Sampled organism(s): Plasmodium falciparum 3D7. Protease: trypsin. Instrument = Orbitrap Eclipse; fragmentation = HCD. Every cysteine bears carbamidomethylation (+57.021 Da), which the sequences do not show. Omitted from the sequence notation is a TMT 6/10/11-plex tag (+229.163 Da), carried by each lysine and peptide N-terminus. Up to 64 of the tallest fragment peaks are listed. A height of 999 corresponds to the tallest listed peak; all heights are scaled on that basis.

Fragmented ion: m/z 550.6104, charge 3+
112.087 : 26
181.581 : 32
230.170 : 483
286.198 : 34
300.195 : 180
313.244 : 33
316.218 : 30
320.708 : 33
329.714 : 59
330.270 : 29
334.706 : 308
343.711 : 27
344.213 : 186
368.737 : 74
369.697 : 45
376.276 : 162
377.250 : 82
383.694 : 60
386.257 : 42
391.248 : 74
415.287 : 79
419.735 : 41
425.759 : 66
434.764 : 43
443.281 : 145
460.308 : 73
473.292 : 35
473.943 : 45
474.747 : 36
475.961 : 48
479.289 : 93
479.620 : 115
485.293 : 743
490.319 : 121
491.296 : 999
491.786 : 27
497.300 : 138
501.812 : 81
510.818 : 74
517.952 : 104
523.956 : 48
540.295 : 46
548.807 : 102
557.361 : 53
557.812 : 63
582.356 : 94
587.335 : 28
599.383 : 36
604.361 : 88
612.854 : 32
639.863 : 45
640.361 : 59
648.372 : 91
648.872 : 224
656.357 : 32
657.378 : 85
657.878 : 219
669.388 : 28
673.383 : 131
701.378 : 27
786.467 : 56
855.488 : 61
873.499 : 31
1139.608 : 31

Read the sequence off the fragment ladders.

The 3+ precursor at m/z 550.6104 corresponds to a neutral mass of 1648.809 Da.

From the C-terminus, the y series, with water plus one proton (19.018) as its origin:
y1 376.276: +357.258 = K(+229.16)
y2 490.319: +114.043 = N
y3 604.361: +114.042 = N
Last y -> MH+ (whole peptide): 1045.46 = a stretch of undetermined residues

b series (read from the N-terminus; start 1.007, a proton):
b1 344.213: +343.206 = N with the terminal +229.16
b2 443.281: +99.068 = V
b3 599.383: +156.102 = R

b 599.383 plus y 604.361 differs from the neutral mass plus two protons by 447.08 = a stretch of undetermined residues

So far the sequence reads NVR(447.08 Da)NNK, with masses in place of the unread parts.

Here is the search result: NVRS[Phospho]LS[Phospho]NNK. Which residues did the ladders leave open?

447.08 Da is S[Phospho]LS[Phospho], whose residues add up to 447.081.
Peptide mass: 1648.810 Da (calculated).

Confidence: near certain, 99%
Fragment ions:
112.09 → imm(R-17)
230.17 → cleaved tag
300.20 → b3^2
316.22 → a1
334.71 → b4-98^2
344.21 → b1
376.28 → y1
383.69 → b4^2
391.25 → b5-98^2
415.29 → a2
443.28 → b2
473.29 → y2-17
474.75 → b6-98^2
490.32 → y2
517.95 → prec-98^3
582.36 → b3-17
587.34 → y3-17
599.38 → b3
604.36 → y3
673.38 → y4-98
786.47 → y5-98